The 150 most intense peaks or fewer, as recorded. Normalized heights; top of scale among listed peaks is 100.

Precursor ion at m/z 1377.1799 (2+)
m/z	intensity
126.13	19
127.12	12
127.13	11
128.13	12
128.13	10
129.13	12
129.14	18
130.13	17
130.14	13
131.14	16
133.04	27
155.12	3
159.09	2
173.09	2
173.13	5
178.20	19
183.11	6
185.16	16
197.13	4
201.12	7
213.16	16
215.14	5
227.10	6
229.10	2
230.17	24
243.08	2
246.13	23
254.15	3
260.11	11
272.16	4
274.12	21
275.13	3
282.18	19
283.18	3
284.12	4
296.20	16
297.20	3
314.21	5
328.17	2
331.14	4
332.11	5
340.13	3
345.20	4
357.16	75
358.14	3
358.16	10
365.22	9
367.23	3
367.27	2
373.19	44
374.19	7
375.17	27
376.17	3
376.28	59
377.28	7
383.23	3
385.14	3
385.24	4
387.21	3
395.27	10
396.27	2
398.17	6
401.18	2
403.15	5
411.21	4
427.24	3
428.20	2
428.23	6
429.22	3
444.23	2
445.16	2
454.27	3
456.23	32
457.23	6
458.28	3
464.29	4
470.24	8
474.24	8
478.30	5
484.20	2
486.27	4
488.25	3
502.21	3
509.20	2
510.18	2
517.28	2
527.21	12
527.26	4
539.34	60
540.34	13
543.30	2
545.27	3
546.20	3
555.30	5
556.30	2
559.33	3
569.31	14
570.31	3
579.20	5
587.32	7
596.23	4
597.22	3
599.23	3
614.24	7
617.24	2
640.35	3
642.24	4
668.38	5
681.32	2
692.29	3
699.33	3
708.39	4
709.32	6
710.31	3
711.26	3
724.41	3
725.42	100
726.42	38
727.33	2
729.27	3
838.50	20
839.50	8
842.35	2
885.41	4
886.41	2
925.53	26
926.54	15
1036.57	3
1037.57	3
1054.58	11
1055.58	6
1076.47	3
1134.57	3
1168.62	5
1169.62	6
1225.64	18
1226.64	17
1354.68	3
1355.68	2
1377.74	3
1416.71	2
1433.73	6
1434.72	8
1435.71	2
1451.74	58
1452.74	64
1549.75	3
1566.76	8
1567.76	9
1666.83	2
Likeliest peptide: LVC(+57.02)LTVATDDVDPEGNESIWYK(+229.16) (very high, 99%)
Modified residues: carbamidomethylation on C3 and a TMT 6/10/11-plex tag on K22 | Chemical formula: C119[13C]4H190N27[15N]O41S | Explained intensity: 81% | Protein: Dimethylglycine dehydrogenase, mitochondrial (Dmgdh, Q9DBT9) | Residues: 765-786 | Order not shown by the fragments: L1-V2, V6-V11
Ions assigned:
| m/z | ion |
|---|---|
| 376.28 | y1 |
| 539.34 | y2 |
| 725.42 | y3 |
| 838.50 | y4 |
| 925.53 | y5 |
| 1054.58 | y6 |
| 1168.62 | y7 |
| 1225.64 | y8 |
| 1354.68 | y9 |
| 1451.74 | y10 |
| 1566.76 | y11 |
| 213.16 | b2 |
| 373.19 | b3 |
| 486.27 | b4 |
| 587.32 | b5 |
| 708.39 | y3-17 |
| 1036.57 | y6-18 |
| 1433.73 | y10-18 |
| 569.31 | b5-18 |
| 668.38 | b6-18 |
| 185.16 | a2 |
| 345.20 | a3 |
| 458.28 | a4 |
| 559.33 | a5 |
| 173.09 | internal-AT |
| 173.13 | internal-TV-28 |
| 183.11 | internal-TV-18 |
| 197.13 | internal-LT-18 |
| 201.12 | internal-TV |
| 215.14 | internal-LT |
| 227.10 | internal-PE |
| 246.13 | internal-C(+57.02)L-28 |
| 254.15 | internal-TVA-18 |
| 260.11 | internal-VC(+57.02) |
| 272.16 | internal-TVA |
| 274.12 | internal-C(+57.02)L |
| 284.12 | internal-PEG |
| 296.20 | internal-LTV-18 |
| 314.21 | internal-LTV |
| 332.11 | internal-TDD |
| 357.16 | internal-C(+57.02)LT-18 |
| 375.17 | internal-C(+57.02)LT |
| 385.24 | internal-LTVA |
| 387.21 | internal-SIW |
| 398.17 | internal-PEGN |
| 403.15 | internal-ATDD |
| 445.16 | internal-DDVD |
| 474.24 | internal-VC(+57.02)LT |
| 527.21 | internal-PEGNE |
| 614.24 | internal-PEGNES |
| 133.04 | immonium C(cam) |
| 159.09 | immonium W |
| 230.17 | cleaved tag |
| 126.13 | reporter ion |
| 127.12 | reporter ion |
| 127.13 | reporter ion |
| 128.13 | reporter ion |
| 128.13 | reporter ion |
| 129.13 | reporter ion |
| 129.14 | reporter ion |
| 130.13 | reporter ion |
| 130.14 | reporter ion |
| 131.14 | reporter ion |
| 275.13 | internal-C(+57.02)L M+1 |
| 297.20 | internal-LTV-18 M+1 |
| 358.16 | internal-C(+57.02)LT-18 M+1 |
| 374.19 | b3 M+1 |
| 376.17 | internal-C(+57.02)LT M+1 |
| 377.28 | y1 M+1 |
| 540.34 | y2 M+1 |
| 570.31 | b5-18 M+1 |
| 726.42 | y3 M+1 |
| 839.50 | y4 M+1 |
| 926.54 | y5 M+1 |
| 1037.57 | y6-18 M+1 |
| 1055.58 | y6 M+1 |
| 1169.62 | y7 M+1 |
| 1226.64 | y8 M+1 |
| 1355.68 | y9 M+1 |
| 1434.72 | y10-18 M+1 |
| 1452.74 | y10 M+1 |
| 1567.76 | y11 M+1 |

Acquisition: The sample derives from Mus musculus. Recorded for this sample: run type: fraction series; material: liver; genotype: Hlcs floxed; time: 24 h fasted; tmt mix: eGFP-injected control and iCre-injected Hlcs liver knockout; fraction: 14. Digestion: trypsin. The measurements used Orbitrap Fusion Lumos as the mass spectrometer and HCD for fragmentation.